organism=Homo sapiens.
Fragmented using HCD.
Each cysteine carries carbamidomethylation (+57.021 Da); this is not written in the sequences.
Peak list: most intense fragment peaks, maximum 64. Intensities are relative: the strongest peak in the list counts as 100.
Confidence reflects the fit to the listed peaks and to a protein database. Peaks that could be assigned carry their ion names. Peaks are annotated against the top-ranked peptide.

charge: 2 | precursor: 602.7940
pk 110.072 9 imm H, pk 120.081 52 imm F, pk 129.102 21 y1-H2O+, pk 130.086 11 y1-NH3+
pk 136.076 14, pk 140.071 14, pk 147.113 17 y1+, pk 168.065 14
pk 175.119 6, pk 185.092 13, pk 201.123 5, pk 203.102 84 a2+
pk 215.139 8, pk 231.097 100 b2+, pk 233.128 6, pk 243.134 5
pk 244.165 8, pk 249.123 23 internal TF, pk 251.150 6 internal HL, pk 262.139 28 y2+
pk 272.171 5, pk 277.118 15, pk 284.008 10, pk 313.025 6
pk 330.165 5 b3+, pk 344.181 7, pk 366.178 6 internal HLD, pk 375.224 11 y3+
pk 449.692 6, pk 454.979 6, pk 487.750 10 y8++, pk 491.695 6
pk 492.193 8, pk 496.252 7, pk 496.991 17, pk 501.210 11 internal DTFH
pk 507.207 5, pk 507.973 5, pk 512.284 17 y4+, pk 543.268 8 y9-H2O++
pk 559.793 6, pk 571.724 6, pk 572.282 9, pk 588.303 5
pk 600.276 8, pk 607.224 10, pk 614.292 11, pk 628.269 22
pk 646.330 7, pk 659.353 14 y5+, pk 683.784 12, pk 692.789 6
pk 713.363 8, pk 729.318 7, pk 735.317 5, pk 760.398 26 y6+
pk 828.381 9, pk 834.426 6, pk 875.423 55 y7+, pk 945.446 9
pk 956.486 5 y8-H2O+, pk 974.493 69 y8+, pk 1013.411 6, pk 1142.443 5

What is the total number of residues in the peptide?
Its length is 10 residues.

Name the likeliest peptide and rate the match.
TEVDTFHLDK
Conf.: very high